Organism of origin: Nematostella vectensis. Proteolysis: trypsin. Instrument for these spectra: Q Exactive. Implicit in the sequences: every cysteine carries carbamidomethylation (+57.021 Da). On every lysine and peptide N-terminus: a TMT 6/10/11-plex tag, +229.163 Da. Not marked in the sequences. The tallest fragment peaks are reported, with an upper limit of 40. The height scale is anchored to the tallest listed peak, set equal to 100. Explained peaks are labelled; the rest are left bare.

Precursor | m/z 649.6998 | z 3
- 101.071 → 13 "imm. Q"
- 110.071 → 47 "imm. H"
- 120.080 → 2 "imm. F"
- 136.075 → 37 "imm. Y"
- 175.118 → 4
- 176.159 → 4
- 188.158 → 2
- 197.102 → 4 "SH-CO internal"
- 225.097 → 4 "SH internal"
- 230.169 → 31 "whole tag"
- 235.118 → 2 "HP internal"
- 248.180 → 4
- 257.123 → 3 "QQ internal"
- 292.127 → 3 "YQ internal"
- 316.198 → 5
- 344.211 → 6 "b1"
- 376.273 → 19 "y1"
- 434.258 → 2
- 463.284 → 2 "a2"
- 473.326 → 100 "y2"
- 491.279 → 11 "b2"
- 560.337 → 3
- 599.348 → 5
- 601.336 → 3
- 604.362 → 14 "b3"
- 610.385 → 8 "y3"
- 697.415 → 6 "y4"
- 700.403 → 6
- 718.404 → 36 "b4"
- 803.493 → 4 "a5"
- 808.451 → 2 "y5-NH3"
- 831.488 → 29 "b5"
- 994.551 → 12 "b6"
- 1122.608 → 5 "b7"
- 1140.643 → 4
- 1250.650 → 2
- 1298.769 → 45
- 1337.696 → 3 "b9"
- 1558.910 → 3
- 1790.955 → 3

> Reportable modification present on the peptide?
No.

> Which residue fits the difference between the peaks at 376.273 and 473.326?
Taking the difference yields 97.053, in agreement with proline (P), residue mass 97.053.

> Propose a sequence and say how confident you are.
- NFLNLYQQSHPK (high)

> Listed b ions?
b1, b2, b3, b4, b5, b6, b7 and b9.

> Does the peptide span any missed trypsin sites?
Zero missed sites.

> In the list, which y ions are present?
y1, y2, y3 and y4.